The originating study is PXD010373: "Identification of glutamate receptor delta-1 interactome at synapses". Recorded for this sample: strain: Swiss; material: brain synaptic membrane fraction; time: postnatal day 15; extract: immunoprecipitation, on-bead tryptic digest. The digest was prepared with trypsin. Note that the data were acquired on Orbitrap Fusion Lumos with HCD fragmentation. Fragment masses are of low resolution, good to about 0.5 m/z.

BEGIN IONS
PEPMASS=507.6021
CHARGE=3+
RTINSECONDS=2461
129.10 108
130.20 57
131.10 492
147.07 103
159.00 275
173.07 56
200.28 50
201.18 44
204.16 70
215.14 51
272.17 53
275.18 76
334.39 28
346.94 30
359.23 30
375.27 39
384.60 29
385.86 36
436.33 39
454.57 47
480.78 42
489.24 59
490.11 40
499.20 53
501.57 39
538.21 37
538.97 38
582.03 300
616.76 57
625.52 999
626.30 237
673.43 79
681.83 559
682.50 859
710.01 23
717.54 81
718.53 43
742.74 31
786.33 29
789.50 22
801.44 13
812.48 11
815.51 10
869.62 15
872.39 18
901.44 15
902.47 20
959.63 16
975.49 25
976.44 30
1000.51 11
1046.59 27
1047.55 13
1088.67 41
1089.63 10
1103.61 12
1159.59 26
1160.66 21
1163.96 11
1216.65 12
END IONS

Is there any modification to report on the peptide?
Modifications to report: none.

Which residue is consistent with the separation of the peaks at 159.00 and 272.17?
With a residue mass of 113.08, leucine or isoleucine (L/I) matches the gap of 113.17.

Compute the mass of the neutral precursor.
Take the m/z, subtract 1.00728, multiply what remains by 3, and you get 1519.784 Da.

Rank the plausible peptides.
- SALSSSLRDLSEAGK (0.99)

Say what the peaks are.
m/z 129.10: y1-H2O
m/z 131.10: a2
m/z 147.07: y1
m/z 159.00: b2
m/z 204.16: y2
m/z 272.17: b3
m/z 275.18: y3
m/z 359.23: b4
m/z 538.21: y10^2
m/z 582.03: y11^2
m/z 625.52: y12^2
m/z 681.83: y13^2
m/z 717.54: y14^2

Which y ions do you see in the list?
y1, y2, y3, y10, y11, y12, y13 and y14.